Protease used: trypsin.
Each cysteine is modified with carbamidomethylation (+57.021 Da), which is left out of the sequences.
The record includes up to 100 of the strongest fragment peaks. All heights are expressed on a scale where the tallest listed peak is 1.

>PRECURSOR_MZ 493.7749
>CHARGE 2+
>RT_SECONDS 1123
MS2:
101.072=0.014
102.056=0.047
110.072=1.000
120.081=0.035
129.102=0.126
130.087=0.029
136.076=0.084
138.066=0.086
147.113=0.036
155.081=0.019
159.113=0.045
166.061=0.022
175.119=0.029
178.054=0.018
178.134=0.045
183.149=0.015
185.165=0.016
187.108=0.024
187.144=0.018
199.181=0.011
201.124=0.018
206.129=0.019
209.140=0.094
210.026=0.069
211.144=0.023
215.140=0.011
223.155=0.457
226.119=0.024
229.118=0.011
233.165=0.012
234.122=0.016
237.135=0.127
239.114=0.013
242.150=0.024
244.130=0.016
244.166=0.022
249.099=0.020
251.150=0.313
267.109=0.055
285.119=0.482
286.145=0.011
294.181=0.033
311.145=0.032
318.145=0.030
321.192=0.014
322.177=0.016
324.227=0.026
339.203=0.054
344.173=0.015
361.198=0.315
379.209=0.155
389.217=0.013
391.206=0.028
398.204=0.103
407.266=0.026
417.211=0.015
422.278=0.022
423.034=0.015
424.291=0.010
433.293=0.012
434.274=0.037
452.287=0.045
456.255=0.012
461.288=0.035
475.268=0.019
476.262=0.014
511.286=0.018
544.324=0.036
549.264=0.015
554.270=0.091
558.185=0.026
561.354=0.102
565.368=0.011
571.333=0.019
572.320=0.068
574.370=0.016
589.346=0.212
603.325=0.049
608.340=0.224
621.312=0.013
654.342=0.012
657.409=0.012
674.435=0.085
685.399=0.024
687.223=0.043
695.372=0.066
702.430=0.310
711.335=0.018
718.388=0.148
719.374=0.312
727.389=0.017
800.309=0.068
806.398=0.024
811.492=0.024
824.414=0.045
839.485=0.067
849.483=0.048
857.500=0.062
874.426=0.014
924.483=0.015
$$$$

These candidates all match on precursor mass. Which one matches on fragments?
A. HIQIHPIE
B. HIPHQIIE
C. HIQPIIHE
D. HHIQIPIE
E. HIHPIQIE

HIQPIIHE, option C. Compare the matched b and y ions: 5 for A, 3 for B, 11 for C, 2 for D and 3 for E.

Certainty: very strong
Marked peaks:
- imm(Q), 101.072
- imm(E), 102.056
- imm(H), 110.072
- internal-PI-CO, 183.149
- internal-PI, 211.144
- a2, 223.155
- internal-QP, 226.119
- internal-IQ, 242.150
- b2, 251.150
- y2-H2O, 267.109
- y2, 285.119
- internal-PII, 324.227
- internal-IQP, 339.203
- b3-H2O, 361.198
- b3, 379.209
- y3, 398.204
- internal-IQPI, 452.287
- internal-PIIH, 461.288
- b4, 476.262
- y4, 511.286
- a5, 561.354
- b5-H2O, 571.333
- b5-NH3, 572.320
- b5, 589.346
- y5, 608.340
- a6, 674.435
- b6-NH3, 685.399
- b6, 702.430
- y6-H2O, 718.388
- y6-NH3, 719.374
- a7, 811.492
- b7, 839.485
- y7, 849.483